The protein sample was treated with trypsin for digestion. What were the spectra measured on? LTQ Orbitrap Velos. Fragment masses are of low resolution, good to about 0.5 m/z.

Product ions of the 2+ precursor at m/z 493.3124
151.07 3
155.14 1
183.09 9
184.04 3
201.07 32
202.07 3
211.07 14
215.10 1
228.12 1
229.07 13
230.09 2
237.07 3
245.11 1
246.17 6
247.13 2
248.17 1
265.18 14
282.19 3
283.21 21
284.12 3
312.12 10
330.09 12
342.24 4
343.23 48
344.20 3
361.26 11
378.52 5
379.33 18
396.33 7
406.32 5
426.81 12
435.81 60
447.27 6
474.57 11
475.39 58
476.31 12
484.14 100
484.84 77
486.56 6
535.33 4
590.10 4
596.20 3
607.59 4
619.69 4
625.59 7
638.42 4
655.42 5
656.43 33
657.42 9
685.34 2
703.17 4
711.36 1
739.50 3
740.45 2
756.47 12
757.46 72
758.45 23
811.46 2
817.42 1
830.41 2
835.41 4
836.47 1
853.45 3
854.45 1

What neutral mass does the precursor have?
984.610 Da, calculated as (m/z − 1.00728) × 2.

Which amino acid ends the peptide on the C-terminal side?
Residue: lysine (K).

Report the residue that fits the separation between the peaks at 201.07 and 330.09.
The match is glutamate (E): gap 129.02, residue mass 129.04.

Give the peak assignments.
y1 +K(+4.03): 151.07
y2 +K(+4.03): 283.21
y3 +L: 396.33
y5 +PY: 656.43
b2 +SI: 201.07
b3 +E: 330.09
b5 +PY: 590.10
b7 +LK(+4.03): 835.41
y2-H2O: 265.18
y3-NH3: 379.33
y5-H2O: 638.42
b2-H2O: 183.09
b3-H2O: 312.12
b6-H2O: 685.34
b7-H2O: 817.42
precursor-H2O²⁺: 484.14
y5 iso1: 657.42
b7 iso1: 836.47

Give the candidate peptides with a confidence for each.
1. SIEPYLK(+4.03)K(+4.03) [99%]

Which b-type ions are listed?
b2, b3, b5 and b7.